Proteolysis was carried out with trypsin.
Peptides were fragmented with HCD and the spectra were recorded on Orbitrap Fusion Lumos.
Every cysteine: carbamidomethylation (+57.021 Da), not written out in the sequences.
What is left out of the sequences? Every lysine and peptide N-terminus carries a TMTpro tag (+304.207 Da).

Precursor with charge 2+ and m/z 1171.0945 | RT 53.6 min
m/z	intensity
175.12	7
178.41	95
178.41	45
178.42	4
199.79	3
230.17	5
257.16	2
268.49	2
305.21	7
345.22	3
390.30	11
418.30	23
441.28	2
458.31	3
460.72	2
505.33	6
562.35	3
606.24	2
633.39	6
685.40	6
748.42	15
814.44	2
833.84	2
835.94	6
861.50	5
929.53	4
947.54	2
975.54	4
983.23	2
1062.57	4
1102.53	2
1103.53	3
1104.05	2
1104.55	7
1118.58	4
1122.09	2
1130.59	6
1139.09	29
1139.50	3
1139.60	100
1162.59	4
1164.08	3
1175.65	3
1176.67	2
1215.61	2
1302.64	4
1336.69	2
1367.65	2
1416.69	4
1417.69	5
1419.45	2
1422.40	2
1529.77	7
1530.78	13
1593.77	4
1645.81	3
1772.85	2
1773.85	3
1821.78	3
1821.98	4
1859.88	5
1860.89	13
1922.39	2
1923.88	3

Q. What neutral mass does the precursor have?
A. The neutral mass is 2340.174 Da, from (m/z − 1.00728) × 2.

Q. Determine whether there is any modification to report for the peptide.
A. Yes, the peptide carries oxidation on M15.

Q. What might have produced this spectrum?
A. ISGADINSICQESGM(ox)LAVR, 0.99

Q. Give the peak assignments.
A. y1 (175.12) | y3 (345.22) | y4 (458.31) | y14 (1593.77) | y18 (1923.88) | b1 (418.30) | b2 (505.33) | b3 (562.35) | b4 (633.39) | b5 (748.42) | b6 (861.50) | b7 (975.54) | b8 (1062.57) | y2-NH3 (257.16) | y4-NH3 (441.28) | y7-CH4SO (685.40) | y8-CH4SO (814.44) | y10-CH4SO (1102.53) | y11-CH4SO (1215.61) | y12-CH4SO (1302.64) | y13-CH4SO (1416.69) | y14-CH4SO (1529.77) | y17-CH4SO (1772.85) | y18-CH4SO (1859.88) | a1 (390.30) | p-CH4SO^2 (1139.09) | p-NH3^2 (1162.59) | tag ion (305.21) | y13-CH4SO 13C (1417.69) | y17-CH4SO 13C (1773.85)

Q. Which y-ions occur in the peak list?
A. y1, y3, y4, y14 and y18.